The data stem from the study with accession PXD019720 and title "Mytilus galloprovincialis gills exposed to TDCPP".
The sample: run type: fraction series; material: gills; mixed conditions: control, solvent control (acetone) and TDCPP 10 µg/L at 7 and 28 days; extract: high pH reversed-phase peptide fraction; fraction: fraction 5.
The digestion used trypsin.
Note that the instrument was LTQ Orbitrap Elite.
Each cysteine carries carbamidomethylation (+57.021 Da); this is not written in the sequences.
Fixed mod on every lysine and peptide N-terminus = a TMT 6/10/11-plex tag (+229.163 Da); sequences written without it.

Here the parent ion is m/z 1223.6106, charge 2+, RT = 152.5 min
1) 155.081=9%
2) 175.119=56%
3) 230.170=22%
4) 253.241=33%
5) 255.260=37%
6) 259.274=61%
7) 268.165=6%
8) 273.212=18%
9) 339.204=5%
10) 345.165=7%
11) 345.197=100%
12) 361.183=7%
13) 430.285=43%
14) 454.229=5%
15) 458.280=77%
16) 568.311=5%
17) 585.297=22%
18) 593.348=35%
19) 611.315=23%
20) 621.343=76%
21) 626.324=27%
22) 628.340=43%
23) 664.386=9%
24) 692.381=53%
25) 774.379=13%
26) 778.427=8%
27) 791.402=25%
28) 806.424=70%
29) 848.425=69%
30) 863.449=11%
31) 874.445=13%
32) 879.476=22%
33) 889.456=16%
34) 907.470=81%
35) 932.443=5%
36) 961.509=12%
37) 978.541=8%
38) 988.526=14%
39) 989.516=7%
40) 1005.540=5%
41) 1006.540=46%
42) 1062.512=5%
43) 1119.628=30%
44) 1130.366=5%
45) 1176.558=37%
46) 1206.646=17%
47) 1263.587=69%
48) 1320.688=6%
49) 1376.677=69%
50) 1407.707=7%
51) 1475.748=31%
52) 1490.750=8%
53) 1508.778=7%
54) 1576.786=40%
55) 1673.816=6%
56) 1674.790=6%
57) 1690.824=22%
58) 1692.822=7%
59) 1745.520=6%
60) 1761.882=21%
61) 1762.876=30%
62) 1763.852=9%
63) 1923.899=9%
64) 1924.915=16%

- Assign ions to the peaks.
  175.119 (y1) | 361.183 (y3) | 628.340 (y6) | 791.402 (y7) | 345.197 (b1) | 458.280 (b2) | 621.343 (b3) | 692.381 (b4) | 806.424 (b5) | 907.470 (b6) | 1006.540 (b7) | 1119.628 (b8) | 1206.646 (b9) | 1320.688 (b11) | 1508.778 (b13) | 611.315 (y6-NH3) | 774.379 (y7-NH3) | 874.445 (y8-CH4SO) | 1176.558 (y12-CH4SO) | 1263.587 (y13-CH4SO) | 1376.677 (y14-CH4SO) | 1475.748 (y15-CH4SO) | 1576.786 (y16-CH4SO) | 1761.882 (y18-CH4SO) | 889.456 (b6-H2O) | 988.526 (b7-H2O) | 989.516 (b7-NH3) | 430.285 (a2) | 593.348 (a3) | 664.386 (a4) | 778.427 (a5) | 879.476 (a6) | 978.541 (a7) | 155.081 (internal-PG) | 268.165 (internal-PGI) | 339.204 (internal-PGIA) | 454.229 (internal-PGIAD) | 230.170 (intact tag) | 1762.876 (y18-CH4SO isotope)

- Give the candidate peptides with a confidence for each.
  * DLYANTVLSGGSTM[+15.9949]YPGIADR (secure, 99%)

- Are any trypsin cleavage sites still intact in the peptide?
  None present.

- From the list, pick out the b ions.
  b1, b2, b3, b4, b5, b6, b7, b8, b9, b11 and b13.